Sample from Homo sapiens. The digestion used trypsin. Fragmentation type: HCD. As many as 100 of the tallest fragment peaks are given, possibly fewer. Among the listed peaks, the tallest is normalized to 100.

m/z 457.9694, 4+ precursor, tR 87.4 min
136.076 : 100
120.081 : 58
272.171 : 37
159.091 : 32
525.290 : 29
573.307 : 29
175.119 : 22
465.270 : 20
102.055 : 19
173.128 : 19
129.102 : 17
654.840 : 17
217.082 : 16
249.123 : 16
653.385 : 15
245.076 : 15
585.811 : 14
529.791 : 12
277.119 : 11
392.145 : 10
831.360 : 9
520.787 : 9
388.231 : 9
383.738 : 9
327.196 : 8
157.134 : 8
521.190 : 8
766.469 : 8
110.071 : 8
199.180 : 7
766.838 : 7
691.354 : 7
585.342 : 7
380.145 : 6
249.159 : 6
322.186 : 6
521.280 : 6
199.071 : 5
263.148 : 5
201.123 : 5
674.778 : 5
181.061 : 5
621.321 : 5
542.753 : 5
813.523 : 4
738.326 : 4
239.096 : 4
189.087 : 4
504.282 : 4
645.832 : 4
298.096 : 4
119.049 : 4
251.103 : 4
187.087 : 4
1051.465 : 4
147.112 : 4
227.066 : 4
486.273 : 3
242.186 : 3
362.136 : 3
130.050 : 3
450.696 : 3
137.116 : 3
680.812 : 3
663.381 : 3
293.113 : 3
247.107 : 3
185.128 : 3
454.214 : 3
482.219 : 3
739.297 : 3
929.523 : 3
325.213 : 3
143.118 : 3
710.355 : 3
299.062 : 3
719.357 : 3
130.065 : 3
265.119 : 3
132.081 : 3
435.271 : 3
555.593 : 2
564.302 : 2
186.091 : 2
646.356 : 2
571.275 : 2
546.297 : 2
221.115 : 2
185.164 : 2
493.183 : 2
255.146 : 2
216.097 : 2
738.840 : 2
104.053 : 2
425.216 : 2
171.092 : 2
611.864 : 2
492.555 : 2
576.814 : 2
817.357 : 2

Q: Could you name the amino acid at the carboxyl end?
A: It is arginine (R).

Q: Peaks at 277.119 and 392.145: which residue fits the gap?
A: The two peaks differ by 115.026; this matches aspartate (D), residue mass 115.027.

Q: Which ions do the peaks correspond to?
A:
  175.119 y1
  388.231 y3
  525.290 y4
  263.148 y4^2
  653.385 y5
  327.196 y5^2
  766.469 y6
  383.738 y6^2
  465.270 y7^2
  529.791 y8^2
  573.307 y9^2
  654.840 y10^2
  719.357 y11^2
  277.119 b2
  392.145 b3
  521.190 b4
  520.787 y8-H2O^2
  521.280 y8-NH3^2
  564.302 y9-H2O^2
  645.832 y10-H2O^2
  710.355 y11-H2O^2
  249.123 a2
  189.087 int SE-CO
  199.071 int SE-H2O
  217.082 int SE
  227.066 int ED-H2O
  242.186 int LK
  245.076 int ED
  251.103 int YS
  265.119 int EY-CO
  293.113 int EY
  362.136 int EYS-H2O
  380.145 int EYS
  102.055 immonium E
  110.071 immonium H
  120.081 immonium F
  136.076 immonium Y

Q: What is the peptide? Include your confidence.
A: FEDEYSEYLKHNVR
Assignment confidence: high, 99%